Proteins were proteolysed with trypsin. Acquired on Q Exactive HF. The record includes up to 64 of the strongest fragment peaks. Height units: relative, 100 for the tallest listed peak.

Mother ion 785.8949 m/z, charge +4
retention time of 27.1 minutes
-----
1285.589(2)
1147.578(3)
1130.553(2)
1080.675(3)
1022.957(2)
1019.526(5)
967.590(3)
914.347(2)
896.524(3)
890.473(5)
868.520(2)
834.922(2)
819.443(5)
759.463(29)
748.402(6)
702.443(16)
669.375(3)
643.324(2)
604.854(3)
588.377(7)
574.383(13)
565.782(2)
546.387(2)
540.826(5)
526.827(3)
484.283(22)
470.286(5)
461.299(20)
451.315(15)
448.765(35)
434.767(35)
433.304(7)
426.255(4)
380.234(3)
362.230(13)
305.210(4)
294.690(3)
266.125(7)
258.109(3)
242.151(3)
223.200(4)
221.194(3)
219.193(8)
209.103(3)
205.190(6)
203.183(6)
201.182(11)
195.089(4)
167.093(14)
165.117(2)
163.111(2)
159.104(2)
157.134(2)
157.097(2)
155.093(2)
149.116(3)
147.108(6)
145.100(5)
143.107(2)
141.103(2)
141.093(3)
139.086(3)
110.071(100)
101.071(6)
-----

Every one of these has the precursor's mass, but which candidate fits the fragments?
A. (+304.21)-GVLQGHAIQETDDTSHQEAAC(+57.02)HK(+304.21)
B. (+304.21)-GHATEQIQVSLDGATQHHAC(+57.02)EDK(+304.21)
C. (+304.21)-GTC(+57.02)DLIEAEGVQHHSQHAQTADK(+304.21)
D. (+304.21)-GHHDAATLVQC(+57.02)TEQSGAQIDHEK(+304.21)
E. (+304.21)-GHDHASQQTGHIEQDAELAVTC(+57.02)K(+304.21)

The peptide is (+304.21)-GVLQGHAIQETDDTSHQEAAC(+57.02)HK(+304.21) (A). b and y ions matched: 20 for A, 2 for B, 2 for C, 2 for D and 2 for E.

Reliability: very strong
Annotation:
imm(H)	110.071
b6 2+	448.765
b5	759.463
b7 2+	484.283
b2	461.299
b4	702.443
y1	451.315
internal GH-CO	167.093
b3	574.383
b1	362.230
a2	433.304
internal HQ	266.125
y2	588.377
imm(Q)	101.071
y3	748.402
b8 2+	540.826
y6	1019.526
y4	819.443
y5	890.473
tag ion	305.210
internal GH	195.089
b9 2+	604.854
y2 2+	294.690
internal HA	209.103
internal LQ	242.151
internal QE	258.109
b6	896.524
y7	1147.578
b10 2+	669.375
a3	546.387
y7-NH3	1130.553
y7-NH3 2+	565.782
b13 2+	834.922